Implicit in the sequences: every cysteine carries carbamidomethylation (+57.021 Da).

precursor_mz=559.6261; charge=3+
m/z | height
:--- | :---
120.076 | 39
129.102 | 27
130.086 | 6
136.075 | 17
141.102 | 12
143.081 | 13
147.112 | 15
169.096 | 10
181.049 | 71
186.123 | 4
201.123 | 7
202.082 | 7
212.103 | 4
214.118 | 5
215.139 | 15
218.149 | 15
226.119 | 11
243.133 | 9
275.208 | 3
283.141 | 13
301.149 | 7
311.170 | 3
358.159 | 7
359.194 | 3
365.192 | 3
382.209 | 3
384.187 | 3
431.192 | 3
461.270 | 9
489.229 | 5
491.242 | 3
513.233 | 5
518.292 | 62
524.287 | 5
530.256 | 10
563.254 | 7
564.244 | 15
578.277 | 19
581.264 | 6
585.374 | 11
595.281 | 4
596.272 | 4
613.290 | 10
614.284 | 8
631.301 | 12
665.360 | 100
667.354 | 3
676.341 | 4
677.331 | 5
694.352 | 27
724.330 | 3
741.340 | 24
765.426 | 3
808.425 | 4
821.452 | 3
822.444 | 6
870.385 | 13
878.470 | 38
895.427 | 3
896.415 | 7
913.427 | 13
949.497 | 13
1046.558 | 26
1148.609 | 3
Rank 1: AASSNVTPAGGVFGGSVAK - 0.99
Mods: none
Monoisotopic mass: 1675.8529 Da
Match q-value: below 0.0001
Protein: Phytocyanin domain-containing protein (SMACR_01105, A0A8S8ZU43)
Measured neutral mass: 1675.856 Da
Marked peaks:
147.112  y1 +K
218.149  y2 +A
461.270  y5 +GSV
518.292  y6 +G
665.360  y7 +F
821.452  y9 +GV
878.470  y10 +G
1046.558  y12 +PA
143.081  b2 +AA
530.256  b6
631.301  b7 +T
913.427  b11
129.102  y1-H2O
130.086  y1-NH3
201.123  y2-NH3
212.103  b3-H2O
513.233  b6-NH3
613.290  b7-H2O
895.427  b11-H2O
896.415  b11-NH3
141.102  PA-CO internal
169.096  PA internal
186.123  NV-CO internal
202.082  SN internal
214.118  NV internal
226.119  PAG internal
283.141  PAGG internal
301.149  SNV internal
382.209  PAGGV internal
Further peaks fit a co-eluting peptide: QHVTDLLEYSNETK (3+), giving b3 365.192, y4 491.242, y5 578.277, b5 581.264, b6 694.352, y6 741.340, y7 870.385

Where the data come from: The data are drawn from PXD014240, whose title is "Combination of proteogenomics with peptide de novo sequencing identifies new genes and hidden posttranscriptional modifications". Sample from Sordaria macrospora. Experimental condition: strain: R19027 (wild type); genotype: wild type; genome: PRJNA391581; material: mycelium; time: 7 days; medium: BMM liquid medium; method: trypsin digestion, pH 8. The digesting enzyme was trypsin.